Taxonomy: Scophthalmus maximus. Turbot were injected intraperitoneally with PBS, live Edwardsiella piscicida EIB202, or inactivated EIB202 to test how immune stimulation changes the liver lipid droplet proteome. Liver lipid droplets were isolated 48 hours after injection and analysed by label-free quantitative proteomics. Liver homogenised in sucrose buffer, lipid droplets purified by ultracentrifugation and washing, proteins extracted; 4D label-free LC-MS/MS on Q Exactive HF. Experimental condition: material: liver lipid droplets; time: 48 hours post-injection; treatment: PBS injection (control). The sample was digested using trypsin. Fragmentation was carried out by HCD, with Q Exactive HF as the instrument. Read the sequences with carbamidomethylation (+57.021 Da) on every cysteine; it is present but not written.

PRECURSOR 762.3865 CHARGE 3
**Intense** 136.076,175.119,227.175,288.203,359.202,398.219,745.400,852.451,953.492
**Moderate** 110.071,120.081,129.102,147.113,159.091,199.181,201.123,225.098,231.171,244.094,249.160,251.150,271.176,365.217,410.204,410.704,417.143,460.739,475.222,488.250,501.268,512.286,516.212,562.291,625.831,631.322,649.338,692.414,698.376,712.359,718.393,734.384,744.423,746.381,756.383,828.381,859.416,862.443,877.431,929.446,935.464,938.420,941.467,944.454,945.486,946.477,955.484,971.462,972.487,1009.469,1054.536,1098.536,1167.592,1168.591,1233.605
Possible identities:
#1 LLYQEETLQDVTGTYGVEVK (confidence 90%)
Elemental formula: C102H161N23O36 | Calculated monoisotopic mass: 2284.1475 Da | Matched intensity: 31% | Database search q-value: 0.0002 | Precursor neutral mass: 2284.138 Da
Peaks accounted for: {"y1": 147.113, "y7^2": 398.219, "y8": 852.451, "y9": 953.492, "y11": 1167.592, "b2": 227.175, "b7": 877.431, "b10": 1233.605, "y1-H2O": 129.102, "y14-H2O^2": 746.381, "b4-NH3": 501.268, "b7-H2O": 859.416, "b8-H2O": 972.487, "a2": 199.181, "precursor-H2O^3": 756.383, "imm Y": 136.076, "y11 iso1": 1168.591}